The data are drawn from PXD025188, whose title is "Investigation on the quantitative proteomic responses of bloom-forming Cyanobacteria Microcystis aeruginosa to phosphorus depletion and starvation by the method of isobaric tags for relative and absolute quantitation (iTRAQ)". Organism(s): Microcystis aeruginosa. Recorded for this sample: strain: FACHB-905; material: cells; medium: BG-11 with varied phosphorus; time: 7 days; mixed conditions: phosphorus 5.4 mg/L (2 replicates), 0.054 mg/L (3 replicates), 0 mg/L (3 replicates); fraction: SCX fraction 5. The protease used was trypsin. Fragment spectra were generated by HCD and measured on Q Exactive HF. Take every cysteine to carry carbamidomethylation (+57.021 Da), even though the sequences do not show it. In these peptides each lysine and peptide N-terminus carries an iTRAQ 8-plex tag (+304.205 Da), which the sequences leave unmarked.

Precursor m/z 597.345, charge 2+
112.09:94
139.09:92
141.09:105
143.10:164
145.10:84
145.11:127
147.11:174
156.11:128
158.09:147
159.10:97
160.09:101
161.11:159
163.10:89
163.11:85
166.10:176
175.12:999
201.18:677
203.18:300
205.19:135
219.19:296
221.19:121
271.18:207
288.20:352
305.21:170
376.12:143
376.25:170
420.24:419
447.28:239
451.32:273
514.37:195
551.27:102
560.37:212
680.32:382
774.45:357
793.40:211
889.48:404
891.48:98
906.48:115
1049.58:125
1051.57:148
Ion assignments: y1+ at 175.12, y2+ at 288.20, y4+ at 514.37, y6+ at 774.45, b1+ at 420.24, b2+ at 551.27, b3+ at 680.32, b4+ at 793.40, b5+ at 906.48, y1-NH3+ at 158.09, y2-NH3+ at 271.18, Imm-R-NH3 at 112.09, cleaved tag at 305.21
Likeliest peptide: DMEIILR
Probability correct: 0.99
Competing matches: none found
Formula: C45[13C]7H92N13[15N]O15S | Monoisotopic mass: 1192.6792 Da | Explained intensity: 43% | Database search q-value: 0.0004 | Source protein: Phycocyanin beta subunit (cpcB1, B0JHB5) | Position in protein: 85-91 | Species: Microcystis aeruginosa